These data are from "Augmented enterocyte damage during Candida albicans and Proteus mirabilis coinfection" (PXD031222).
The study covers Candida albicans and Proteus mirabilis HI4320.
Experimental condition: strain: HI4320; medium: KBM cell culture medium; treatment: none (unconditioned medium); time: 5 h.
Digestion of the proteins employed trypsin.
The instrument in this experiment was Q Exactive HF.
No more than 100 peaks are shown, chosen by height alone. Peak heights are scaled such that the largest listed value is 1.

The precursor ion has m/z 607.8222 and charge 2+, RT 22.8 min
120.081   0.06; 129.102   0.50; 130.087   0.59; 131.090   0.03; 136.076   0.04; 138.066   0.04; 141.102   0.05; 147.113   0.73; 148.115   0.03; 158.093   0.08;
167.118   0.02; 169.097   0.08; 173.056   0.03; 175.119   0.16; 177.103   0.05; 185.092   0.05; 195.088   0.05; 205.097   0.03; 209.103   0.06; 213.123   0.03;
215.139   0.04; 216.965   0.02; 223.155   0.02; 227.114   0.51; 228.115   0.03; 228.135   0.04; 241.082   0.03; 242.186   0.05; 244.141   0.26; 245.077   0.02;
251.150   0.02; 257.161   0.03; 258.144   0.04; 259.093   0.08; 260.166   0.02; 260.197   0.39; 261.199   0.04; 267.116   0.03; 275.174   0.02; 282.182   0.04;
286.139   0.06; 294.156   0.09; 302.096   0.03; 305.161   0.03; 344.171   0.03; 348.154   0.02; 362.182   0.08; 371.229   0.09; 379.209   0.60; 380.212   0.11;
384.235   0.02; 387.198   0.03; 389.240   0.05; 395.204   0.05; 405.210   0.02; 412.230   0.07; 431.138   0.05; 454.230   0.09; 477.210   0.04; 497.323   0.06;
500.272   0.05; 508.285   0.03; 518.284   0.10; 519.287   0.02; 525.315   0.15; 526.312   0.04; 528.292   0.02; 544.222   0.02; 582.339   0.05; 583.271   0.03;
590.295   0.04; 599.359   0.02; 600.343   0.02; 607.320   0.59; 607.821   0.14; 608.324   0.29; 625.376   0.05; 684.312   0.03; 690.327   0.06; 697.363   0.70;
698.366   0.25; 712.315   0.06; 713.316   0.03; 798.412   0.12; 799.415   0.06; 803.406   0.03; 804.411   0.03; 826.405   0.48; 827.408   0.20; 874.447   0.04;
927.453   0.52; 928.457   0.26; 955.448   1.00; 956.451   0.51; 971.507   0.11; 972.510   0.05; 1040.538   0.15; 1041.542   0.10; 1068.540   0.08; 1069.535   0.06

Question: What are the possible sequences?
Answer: SRPAIGDEEIK (99%)

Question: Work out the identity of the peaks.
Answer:
- y1-H2O, 129.102
- y1-NH3, 130.087
- y1-NH3 isotope, 131.090
- internal-PA-CO, 141.102
- y1, 147.113
- y1 isotope, 148.115
- internal-PA, 169.097
- internal-GD, 173.056
- b2-NH3, 227.114
- b2-NH3 isotope, 228.115
- internal-EE-H2O, 241.082
- y2-H2O, 242.186
- b2, 244.141
- internal-DE, 245.077
- internal-EE, 259.093
- y2, 260.197
- y2 isotope, 261.199
- internal-PAI, 282.182
- internal-IGD, 286.139
- internal-GDE, 302.096
- y3-H2O, 371.229
- a4, 384.235
- y3, 389.240
- b4-NH3, 395.204
- b4, 412.230
- internal-GDEE, 431.138
- internal-PAIGD, 454.230
- a5, 497.323
- y4-H2O, 500.272
- b5-NH3, 508.285
- y4, 518.284
- y4 isotope, 519.287
- b5, 525.315
- b6, 582.339
- internal-PAIGDE, 583.271
- prec++, 607.821
- y6, 690.327
- b7, 697.363
- b7 isotope, 698.366
- a8, 798.412
- a8 isotope, 799.415
- b8, 826.405
- b8 isotope, 827.408
- y8, 874.447
- a9, 927.453
- a9 isotope, 928.457
- b9, 955.448
- b9 isotope, 956.451
- y9, 971.507
- y9 isotope, 972.510
- a10, 1040.538
- a10 isotope, 1041.542
- b10, 1068.540
- b10 isotope, 1069.535

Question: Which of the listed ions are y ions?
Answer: y1, y2, y3, y4, y6, y8 and y9.

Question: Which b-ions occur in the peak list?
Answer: b2, b4, b5, b6, b7, b8, b9 and b10.

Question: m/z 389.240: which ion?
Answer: The signal at m/z 389.240 is annotated y3: the last 3 residues (EIK), charge 1+.

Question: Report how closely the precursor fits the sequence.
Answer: Theoretical m/z = 607.8224, thus error = -0.3 ppm.